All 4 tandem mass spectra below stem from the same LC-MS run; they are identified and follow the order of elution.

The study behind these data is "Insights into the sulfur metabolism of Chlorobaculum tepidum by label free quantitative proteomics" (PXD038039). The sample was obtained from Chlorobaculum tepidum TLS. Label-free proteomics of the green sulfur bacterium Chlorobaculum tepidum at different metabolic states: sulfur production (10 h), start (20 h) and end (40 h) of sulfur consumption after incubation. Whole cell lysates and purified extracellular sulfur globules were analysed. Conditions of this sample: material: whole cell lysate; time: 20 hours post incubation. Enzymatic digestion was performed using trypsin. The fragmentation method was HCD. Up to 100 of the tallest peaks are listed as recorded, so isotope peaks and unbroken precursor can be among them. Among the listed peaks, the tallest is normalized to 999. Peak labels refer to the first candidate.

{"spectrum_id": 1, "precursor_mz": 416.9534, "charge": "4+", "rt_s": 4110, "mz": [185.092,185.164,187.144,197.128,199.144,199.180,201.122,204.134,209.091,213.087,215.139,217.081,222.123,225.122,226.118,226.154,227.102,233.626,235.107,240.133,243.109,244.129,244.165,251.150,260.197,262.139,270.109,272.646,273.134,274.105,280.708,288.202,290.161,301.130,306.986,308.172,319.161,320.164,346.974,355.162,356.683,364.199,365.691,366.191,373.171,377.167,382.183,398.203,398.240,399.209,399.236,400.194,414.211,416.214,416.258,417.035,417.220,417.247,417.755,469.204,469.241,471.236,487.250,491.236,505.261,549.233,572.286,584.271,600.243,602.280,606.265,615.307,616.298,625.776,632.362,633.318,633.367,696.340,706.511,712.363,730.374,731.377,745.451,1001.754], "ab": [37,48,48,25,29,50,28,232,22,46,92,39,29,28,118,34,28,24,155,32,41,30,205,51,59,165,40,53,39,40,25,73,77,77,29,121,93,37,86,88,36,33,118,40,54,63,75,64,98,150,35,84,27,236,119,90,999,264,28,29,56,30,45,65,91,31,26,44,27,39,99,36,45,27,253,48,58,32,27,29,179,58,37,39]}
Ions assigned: 262.139: y2+ +DK, 377.167: y3+ +D, 505.261: y4+ +K, 633.318: y5+ +Q, 730.374: y6+ +P, 365.691: y6++, 244.129: y6+++, 308.172: b3+ +GLH, 471.236: b4+ +Y, 572.286: b5+ +T, 487.250: y4-H2O+, 615.307: y5-H2O+, 616.298: y5-NH3+, 712.363: y6-H2O+, 356.683: y6-H2O++, 290.161: b3-H2O+, 414.211: internal LHY, 469.241: internal PQKD, 584.271: internal PQKDD, 366.191: y6++ isotope, 731.377: y6+ isotope
Candidate: GLHYTTDFPQKDDK (near certain, 99%)

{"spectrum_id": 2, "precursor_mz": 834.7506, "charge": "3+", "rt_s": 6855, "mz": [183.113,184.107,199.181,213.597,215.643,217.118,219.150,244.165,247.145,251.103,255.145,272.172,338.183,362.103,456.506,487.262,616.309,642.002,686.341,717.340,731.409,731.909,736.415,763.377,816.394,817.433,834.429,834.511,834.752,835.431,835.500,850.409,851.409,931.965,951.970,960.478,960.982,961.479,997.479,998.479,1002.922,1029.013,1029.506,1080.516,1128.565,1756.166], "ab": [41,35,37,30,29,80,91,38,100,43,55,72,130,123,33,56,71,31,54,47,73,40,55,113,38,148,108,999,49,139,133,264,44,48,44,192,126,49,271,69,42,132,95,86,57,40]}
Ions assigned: 338.183: y2+ +YR, 736.415: y5+ +RIE, 731.409: y12++, 817.433: y14++ +GD, 931.965: y16++ +ND, 960.478: y17++ +G, 1029.013: y18++ +H, 1128.565: y20++ +AQ, 247.145: b2+ +FV, 951.970: y17-NH3++, 219.150: a2+, 834.752: p+++, 731.909: y12++ isotope, 960.982: y17++ isotope, 961.479: y17++ 2nd isotope, 1029.506: y18++ isotope
Candidate: FVAQHGNDGDSVLLTPDRIEYR (very likely, 90%)

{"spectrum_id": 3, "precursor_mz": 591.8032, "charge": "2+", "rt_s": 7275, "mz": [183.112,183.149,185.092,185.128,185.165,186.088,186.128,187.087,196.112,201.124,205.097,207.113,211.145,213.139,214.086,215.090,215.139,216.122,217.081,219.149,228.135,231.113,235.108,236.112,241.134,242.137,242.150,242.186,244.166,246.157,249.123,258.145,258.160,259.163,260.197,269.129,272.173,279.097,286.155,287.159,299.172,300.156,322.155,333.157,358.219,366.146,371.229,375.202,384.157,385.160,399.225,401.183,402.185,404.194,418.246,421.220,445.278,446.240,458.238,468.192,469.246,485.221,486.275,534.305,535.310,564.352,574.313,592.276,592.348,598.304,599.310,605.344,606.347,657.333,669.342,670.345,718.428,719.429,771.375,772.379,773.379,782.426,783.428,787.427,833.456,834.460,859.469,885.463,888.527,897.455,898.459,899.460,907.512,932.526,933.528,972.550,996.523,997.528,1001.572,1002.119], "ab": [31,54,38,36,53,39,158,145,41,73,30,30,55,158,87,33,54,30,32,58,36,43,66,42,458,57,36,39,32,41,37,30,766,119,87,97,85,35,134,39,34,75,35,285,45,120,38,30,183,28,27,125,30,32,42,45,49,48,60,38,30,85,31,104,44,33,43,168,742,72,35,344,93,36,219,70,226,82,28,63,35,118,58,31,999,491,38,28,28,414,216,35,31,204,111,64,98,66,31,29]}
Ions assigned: 322.155: y2+ +M[Oxidation]R, 485.221: y3+ +Y, 598.304: y4+ +L, 669.342: y5+ +A, 782.426: y6+ +I, 897.455: y7+ +D, 996.523: y8+ +V, 286.155: b2+ +WV, 401.183: b3+ +D, 421.220: y3-CH4SO+, 468.192: y3-NH3+, 534.305: y4-CH4SO+, 605.344: y5-CH4SO+, 718.428: y6-CH4SO+, 833.456: y7-CH4SO+, 932.526: y8-CH4SO+, 258.160: a2+, 300.156: internal DIA, 399.225: internal VDIA, 259.163: a2+ isotope, 287.159: b2+ isotope, 402.185: b3+ isotope, 535.310: y4-CH4SO+ isotope, 599.310: y4+ isotope, 606.347: y5-CH4SO+ isotope, 670.345: y5+ isotope, 719.429: y6-CH4SO+ isotope, 783.428: y6+ isotope, 834.460: y7-CH4SO+ isotope, 898.459: y7+ isotope, 899.460: y7+ 2nd isotope, 933.528: y8-CH4SO+ isotope, 997.528: y8+ isotope
Candidate: WVDIALYM[Oxidation]R (near certain, 99%)

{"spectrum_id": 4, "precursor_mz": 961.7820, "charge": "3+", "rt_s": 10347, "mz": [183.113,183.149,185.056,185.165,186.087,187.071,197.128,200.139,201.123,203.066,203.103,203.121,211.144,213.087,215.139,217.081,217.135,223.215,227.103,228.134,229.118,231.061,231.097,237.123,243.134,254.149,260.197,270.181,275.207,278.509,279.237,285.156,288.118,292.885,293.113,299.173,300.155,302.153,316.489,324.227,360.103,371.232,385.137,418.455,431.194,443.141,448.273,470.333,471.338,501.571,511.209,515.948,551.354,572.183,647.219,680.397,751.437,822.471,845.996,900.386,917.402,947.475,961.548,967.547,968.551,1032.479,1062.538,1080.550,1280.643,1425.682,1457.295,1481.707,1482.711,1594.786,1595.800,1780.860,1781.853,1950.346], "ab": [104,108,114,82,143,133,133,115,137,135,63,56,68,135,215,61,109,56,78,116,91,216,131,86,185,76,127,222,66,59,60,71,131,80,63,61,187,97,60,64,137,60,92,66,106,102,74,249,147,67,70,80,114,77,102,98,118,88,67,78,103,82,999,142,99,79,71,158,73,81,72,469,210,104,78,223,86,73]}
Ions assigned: 275.207: y2+ +KK, 551.354: y4+ +YI, 680.397: y5+ +E, 751.437: y6+ +A, 822.471: y7+ +A, 1080.550: y9+ +EE, 1280.643: y11+ +AE, 1481.707: y14+ +GGS, 1594.786: y15+ +I, 1780.860: y17+ +GE, 947.475: y18++ +I, 1062.538: y20++ +VM, 231.061: b2+ +DD, 360.103: b3+ +E, 647.219: b6+ +TEG, 443.141: b4-H2O+, 572.183: b5-H2O+, 203.066: a2+, 228.134: internal IGG, 270.181: internal GLV, 288.118: internal TEG, 300.155: internal EGL, 302.153: internal MIG, 431.194: internal MIGE, 1482.711: y14+ isotope, 1595.800: y15+ isotope, 1781.853: y17+ isotope
Candidate: DDETEGLVMIGEIGGSAEEEAAEYIKK (near certain, 99%)